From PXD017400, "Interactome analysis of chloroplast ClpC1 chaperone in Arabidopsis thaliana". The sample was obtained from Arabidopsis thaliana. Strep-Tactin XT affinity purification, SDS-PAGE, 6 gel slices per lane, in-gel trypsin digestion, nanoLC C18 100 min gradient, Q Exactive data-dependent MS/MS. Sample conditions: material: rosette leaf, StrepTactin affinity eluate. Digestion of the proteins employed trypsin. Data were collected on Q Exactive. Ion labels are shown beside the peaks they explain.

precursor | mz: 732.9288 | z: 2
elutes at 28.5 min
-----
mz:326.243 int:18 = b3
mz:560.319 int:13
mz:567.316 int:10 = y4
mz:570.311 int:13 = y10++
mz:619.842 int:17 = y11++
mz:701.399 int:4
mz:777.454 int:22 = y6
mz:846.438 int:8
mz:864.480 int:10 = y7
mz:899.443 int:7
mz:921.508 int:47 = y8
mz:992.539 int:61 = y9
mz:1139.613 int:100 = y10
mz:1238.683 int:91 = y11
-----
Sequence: IIVFAGSPIKYEK
Assignment confidence: very strong
Runners-up: none close
PTMs: none
Theoretical neutral mass: 1463.8388 Da
Bond coverage: 7 of 12
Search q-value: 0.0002